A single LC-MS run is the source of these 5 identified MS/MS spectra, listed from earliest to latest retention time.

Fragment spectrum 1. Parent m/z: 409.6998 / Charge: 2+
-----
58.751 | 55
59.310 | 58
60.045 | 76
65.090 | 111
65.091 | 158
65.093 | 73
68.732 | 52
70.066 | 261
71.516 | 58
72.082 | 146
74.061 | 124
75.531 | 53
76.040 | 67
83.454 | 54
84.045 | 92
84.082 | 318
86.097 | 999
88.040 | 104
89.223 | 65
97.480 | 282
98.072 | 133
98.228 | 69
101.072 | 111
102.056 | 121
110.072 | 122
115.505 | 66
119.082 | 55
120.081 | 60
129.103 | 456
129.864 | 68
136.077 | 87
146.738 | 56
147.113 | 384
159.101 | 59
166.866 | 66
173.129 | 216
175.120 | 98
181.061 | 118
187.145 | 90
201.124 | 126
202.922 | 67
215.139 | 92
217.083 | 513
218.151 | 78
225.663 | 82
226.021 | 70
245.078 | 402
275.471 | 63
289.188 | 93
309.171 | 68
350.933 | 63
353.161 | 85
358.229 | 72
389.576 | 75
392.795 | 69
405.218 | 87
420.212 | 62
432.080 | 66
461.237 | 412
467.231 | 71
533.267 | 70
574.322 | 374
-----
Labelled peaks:
- 84.045: imm(E-18)
- 84.082: imm(K-17)
- 86.097: imm(L/I)
- 88.040: a1
- 102.056: imm(E)
- 129.103: y1-18
- 147.113: y1
- 201.124: y2-17
- 217.083: a2
- 218.151: y2
- 245.078: b2
- 289.188: y3
- 461.237: y5
- 574.322: y6
Sequences that fit:
- DEIGDAAK (prob. 98%)
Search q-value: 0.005
Measured neutral mass: 817.385 Da

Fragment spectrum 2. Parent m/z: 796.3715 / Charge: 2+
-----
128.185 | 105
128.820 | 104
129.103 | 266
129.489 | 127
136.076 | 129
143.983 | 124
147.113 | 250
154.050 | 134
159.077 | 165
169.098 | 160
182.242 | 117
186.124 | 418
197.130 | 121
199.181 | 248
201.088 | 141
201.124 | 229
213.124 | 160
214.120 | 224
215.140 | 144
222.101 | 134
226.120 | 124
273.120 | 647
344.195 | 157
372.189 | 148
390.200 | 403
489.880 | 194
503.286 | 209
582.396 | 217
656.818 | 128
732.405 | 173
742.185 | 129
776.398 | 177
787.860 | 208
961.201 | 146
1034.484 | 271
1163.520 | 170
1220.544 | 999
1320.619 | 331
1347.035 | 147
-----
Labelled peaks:
- 129.103: y1-18
- 147.113: y1
- 159.077: b2
- 186.124: NV-28 internal
- 214.120: NV internal
- 273.120: b3
- 344.195: a4
- 372.189: b4
- 390.200: y3
- 503.286: y4
- 776.398: y6
- 787.860: precursor-17^2+
- 1034.484: y8
- 1163.520: y9
- 1220.544: y10
Sequences that fit:
- SANVGEEESWINEK (prob. 99%)
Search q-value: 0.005
Measured neutral mass: 1590.728 Da

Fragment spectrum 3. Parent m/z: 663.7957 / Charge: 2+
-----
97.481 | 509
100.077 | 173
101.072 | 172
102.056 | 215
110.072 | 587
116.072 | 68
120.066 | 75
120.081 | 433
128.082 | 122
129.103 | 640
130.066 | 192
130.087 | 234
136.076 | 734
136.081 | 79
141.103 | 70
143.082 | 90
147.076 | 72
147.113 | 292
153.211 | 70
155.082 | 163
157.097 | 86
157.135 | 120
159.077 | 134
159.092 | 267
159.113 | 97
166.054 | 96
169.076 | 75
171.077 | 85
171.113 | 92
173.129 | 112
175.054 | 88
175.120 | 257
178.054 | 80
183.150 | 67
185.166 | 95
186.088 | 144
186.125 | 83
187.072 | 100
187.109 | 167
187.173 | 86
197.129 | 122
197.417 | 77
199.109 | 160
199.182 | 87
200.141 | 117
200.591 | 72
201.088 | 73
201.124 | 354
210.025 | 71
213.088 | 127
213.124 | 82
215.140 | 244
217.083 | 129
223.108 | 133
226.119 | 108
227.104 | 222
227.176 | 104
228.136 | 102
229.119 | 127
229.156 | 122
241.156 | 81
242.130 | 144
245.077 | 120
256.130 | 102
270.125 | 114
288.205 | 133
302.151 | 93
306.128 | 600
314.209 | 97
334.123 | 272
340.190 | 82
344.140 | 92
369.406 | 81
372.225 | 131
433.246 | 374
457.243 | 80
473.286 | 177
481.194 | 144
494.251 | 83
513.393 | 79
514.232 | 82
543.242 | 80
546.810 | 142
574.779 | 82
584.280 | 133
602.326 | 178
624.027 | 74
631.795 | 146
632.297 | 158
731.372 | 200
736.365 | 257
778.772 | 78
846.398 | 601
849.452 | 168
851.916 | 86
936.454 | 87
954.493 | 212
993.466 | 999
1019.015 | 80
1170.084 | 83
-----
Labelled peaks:
- 101.072: imm(Q)
- 102.056: imm(E)
- 120.081: imm(F)
- 159.092: imm(W)
- 175.120: y1
- 270.125: b2-64
- 288.205: y2
- 306.128: a2
- 334.123: b2
- 473.286: y4
- 481.194: b3
- 602.326: y5
- 631.795: precursor-64^2+
- 632.297: precursor-64^2+ isotope
- 731.372: y6
- 846.398: y7
- 993.466: y8
Sequences that fit:
- M[+15.9949]WFDEEGQLR (prob. 98%)
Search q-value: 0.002
Measured neutral mass: 1325.577 Da

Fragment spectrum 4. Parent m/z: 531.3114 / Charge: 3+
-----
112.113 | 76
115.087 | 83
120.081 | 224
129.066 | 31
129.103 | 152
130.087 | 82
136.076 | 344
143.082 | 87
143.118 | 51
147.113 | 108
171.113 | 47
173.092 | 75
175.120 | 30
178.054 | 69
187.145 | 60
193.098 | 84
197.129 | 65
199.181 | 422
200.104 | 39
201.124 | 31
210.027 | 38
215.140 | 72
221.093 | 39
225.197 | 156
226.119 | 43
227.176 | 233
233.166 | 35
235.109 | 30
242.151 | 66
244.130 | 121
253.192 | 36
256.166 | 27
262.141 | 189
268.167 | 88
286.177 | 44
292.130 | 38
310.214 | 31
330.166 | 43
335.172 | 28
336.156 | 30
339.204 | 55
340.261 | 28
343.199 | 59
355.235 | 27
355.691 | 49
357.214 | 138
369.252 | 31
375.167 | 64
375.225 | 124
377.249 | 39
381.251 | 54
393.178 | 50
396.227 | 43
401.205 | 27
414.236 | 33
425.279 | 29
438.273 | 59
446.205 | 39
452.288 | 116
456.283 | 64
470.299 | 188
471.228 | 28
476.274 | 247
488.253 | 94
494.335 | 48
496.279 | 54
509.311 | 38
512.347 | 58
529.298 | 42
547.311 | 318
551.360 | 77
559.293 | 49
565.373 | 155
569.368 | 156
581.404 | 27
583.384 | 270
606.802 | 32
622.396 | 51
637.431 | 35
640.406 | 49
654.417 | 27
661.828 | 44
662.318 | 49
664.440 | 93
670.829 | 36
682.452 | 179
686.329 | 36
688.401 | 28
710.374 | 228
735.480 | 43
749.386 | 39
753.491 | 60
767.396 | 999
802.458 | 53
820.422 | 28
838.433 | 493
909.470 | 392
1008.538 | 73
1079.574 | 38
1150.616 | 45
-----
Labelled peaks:
- 115.087: AA-28 internal
- 129.066: AG internal
- 129.103: y1-18
- 130.087: y1-17
- 136.076: imm(Y)
- 143.082: AA internal
- 143.118: AV-28 internal
- 147.113: y1
- 171.113: AV internal
- 173.092: TA internal
- 187.145: LT-28 internal
- 193.098: GY-28 internal
- 197.129: LT-18 internal
- 199.181: a2
- 200.104: AAG internal
- 215.140: LT internal
- 221.093: GY internal
- 227.176: b2
- 235.109: YA internal
- 242.151: AAV internal
- 244.130: y2-18
- 262.141: y2
- 268.167: LTA-18 internal
- 286.177: LTA internal
- 292.130: AGY internal
- 330.166: TID internal
- 336.156: YAT internal
- 340.261: b3
- 343.199: TAAV internal
- 355.691: y6^2+
- 357.214: y3-18
- 375.225: y3
- 393.178: GYAT internal
- 401.205: ATID internal
- 476.274: y4
- 494.335: b5-18
- 512.347: b5
- 529.298: y5-18
- 547.311: y5
- 565.373: b6-18
- 583.384: b6
- 664.440: b7-18
- 682.452: b7
- 710.374: y6
- 735.480: b8-18
- 749.386: y7-18
- 753.491: b8
- 767.396: y7
- 820.422: y8-18
- 838.433: y8
- 909.470: y9
- 1008.538: y10
- 1079.574: y11
- 1150.616: y12
Sequences that fit:
- LLLTAAVAAGYATIDK with an M+1 precursor (prob. 99%)
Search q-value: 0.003
Measured neutral mass: 1590.912 Da (M+1 peak)

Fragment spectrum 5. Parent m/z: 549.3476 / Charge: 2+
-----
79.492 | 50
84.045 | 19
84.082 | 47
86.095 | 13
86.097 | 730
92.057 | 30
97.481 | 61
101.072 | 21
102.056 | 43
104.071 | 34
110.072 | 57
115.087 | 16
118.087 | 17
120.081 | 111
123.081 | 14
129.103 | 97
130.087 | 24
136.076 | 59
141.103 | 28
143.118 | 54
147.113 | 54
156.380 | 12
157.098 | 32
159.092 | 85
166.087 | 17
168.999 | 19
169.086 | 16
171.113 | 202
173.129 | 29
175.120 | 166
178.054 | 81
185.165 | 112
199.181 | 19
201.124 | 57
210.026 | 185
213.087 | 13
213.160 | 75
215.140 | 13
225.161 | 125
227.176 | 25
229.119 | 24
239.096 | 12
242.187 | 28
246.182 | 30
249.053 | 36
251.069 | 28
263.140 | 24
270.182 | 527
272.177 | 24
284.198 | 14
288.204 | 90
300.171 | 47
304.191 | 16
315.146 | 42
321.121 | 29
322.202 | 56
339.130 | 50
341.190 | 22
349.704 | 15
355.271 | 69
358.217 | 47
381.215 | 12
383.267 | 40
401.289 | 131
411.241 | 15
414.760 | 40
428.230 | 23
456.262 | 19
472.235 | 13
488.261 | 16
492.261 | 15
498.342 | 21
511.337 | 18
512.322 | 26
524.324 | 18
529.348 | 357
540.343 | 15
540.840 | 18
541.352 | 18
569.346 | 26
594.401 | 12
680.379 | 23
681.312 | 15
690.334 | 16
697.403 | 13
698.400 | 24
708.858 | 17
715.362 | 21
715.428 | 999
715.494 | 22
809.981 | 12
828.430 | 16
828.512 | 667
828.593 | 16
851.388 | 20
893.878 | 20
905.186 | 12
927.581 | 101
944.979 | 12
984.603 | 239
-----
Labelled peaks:
- 84.045: imm(Q-17)
- 86.097: imm(L/I)
- 101.072: imm(Q)
- 129.103: GV-28 internal
- 143.118: a2
- 157.098: GV internal
- 159.092: imm(W)
- 171.113: b2
- 175.120: y1
- 185.165: VL-28 internal
- 199.181: II-28 internal
- 213.160: VL internal
- 227.176: II internal
- 242.187: a3
- 270.182: b3
- 272.177: LW-28 internal
- 288.204: y2
- 300.171: LW internal
- 315.146: WQ internal
- 349.704: y5-17^2+
- 355.271: a4
- 358.217: y5^2+
- 383.267: b4
- 401.289: y3
- 414.760: y6^2+
- 428.230: LWQ internal
- 456.262: GVLW internal
- 511.337: y4-18
- 512.322: y4-17
- 529.348: y4
- 540.343: precursor-18^2+
- 540.840: precursor-18^2+ isotope
- 541.352: a5
- 569.346: b5
- 680.379: b6-17
- 697.403: b6
- 698.400: y5-17
- 715.428: y5
- 828.512: y6
- 927.581: y7
- 984.603: y8
Sequences that fit:
- LGVLWQIIR (prob. 99%)
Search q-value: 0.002
Measured neutral mass: 1096.681 Da

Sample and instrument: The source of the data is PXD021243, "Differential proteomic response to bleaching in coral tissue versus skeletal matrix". The study compares how the proteome of coral tissue and skeletal matrix of Montipora capitata responds to thermal bleaching. Colonies were split into clonal halves kept at ambient (about 25 °C) or raised (about 30 °C) temperature. The runs deposited here are skeletal matrix samples from non-bleached corals. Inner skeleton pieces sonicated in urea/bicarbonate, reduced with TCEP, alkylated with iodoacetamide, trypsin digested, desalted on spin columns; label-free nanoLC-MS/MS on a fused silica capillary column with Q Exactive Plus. Conditions of this sample: organism: Montipora capitata; material: skeletal matrix; treatment: non-bleached. Proteolysis was carried out with trypsin. Fragmentation technique: HCD.